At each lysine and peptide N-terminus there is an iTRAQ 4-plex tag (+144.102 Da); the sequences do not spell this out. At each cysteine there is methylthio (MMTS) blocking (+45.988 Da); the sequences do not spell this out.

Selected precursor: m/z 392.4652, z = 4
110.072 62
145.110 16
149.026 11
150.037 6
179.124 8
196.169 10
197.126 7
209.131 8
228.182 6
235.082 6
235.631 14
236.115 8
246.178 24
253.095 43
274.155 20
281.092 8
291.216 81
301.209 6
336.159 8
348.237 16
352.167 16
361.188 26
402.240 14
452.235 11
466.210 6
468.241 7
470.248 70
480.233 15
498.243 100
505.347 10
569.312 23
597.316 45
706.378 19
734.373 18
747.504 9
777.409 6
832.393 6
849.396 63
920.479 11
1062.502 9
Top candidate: ESHVHDVNITK 0.99
PTMs: only the fixed ones
Formula: C62[13C]6H111N19[15N]2O21
Monoisotopic mass: 1565.8405 Da
Mass error: -5.6 ppm
Explained intensity: 71%
Backbone bonds with an ion: 8 of 10
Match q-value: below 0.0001
Species: Acidithiobacillus ferrooxidans
Ions assigned:
b3	498.243
y1	291.216
a3	470.248
b6	849.396
immonium H	110.072
b4	597.316
int(HD)	253.095
b2	361.188
b1	274.155
a5	706.378
b5	734.373
whole tag	145.110
b3-H2O	480.233
y3	505.347
b8	1062.502
int(HDVN)	466.210

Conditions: Taxonomy: Acidithiobacillus ferrooxidans ATCC 53993. The study asks how the biomining acidophile Acidithiobacillus ferrooxidans ATCC 53993 copes with high cadmium concentrations. Cells grown without cadmium, cells adapted to 100 mM CdSO4 and cells given a 60 min shock in 75 mM CdSO4 were compared by iTRAQ 4-plex quantitative proteomics. The three labelled samples were pooled into one mix, which was injected three times as technical replicates. Recorded for this sample: strain: ATCC 53993; material: cells; itraq mix: control (114), adapted to 100 mM CdSO4 (115), 60 min shock in 75 mM CdSO4 (116). Enzymatic digestion was performed using trypsin. These spectra were measured on TripleTOF 5600.